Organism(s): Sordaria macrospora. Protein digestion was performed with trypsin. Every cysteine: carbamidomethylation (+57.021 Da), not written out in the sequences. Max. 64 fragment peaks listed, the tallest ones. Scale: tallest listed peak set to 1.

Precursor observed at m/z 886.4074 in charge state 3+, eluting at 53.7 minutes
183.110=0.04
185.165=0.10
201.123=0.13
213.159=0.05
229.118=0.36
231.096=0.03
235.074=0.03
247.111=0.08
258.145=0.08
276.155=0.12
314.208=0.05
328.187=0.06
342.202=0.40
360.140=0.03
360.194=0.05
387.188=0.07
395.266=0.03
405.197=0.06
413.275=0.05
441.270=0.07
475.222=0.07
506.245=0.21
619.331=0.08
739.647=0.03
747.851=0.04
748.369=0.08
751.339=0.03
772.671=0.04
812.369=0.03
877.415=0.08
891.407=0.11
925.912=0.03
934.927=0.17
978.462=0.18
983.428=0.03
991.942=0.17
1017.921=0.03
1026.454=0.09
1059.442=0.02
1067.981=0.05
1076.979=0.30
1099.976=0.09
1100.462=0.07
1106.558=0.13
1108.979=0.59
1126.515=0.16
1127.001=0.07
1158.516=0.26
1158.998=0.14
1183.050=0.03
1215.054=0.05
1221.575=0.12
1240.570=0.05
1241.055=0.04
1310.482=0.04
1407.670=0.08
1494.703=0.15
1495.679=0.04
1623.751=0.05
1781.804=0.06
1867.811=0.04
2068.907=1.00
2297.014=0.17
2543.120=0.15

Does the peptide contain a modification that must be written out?
Yes, it is modified: oxidation on M5.

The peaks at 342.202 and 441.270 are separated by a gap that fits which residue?
It works out to 99.068, which fits valine (V) (residue mass 99.068).

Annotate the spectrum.
y19^2 (1108.979) | b3 (342.202) | b2 (229.118) | y19-CH4SO^2 (1076.979) | y20^2 (1158.516) | y4 (506.245) | y8 (978.462) | y17^2 (991.942) | y16^2 (934.927) | y20-CH4SO^2 (1126.515) | y12 (1494.703) | y9 (1106.558) | a2 (201.123) | y10 (1221.575) | y2 (276.155) | y15^2 (891.407) | int IV-CO (185.165) | y19-H2O^2 (1099.976) | y18-H2O^2 (1026.454) | y5 (619.331) | y7 (877.415) | y2-H2O (258.145) | y6 (748.369) | int VM[Oxidation] (247.111) | y11 (1407.670) | int DIVM[Oxidation] (475.222) | b4 (441.270) | y19-NH3^2 (1100.462) | y3-H2O (387.188) | y15 (1781.804) | int DIV (328.187) | y3 (405.197) | a4 (413.275) | int IV (213.159) | y13 (1623.751) | a3 (314.208) | y21^2 (1215.054) | b19-NH3^2 (1067.981) | int IVM[Oxidation] (360.194) | y12^2 (747.851) | int TEE (360.140) | y21-CH4SO^2 (1183.050) | y13^2 (812.369) | y16-H2O^2 (925.912) | int TE (231.096) | int M[Oxidation]S (235.074) | y17-NH3^2 (983.428)

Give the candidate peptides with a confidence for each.
- IDIVM[Oxidation]SNSGTESWDKTEEITEEK (almost certain)

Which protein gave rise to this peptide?
Putative tetrahydroxynaphthalene reductase (teh, A7DWM4), residues 93 to 115.

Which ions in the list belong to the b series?
b2, b3 and b4.

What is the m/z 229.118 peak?
The ion observed at m/z 229.118 is b2. It represents the first 2 residues (ID), charge 1+.

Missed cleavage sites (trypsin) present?
1 missed, following K15.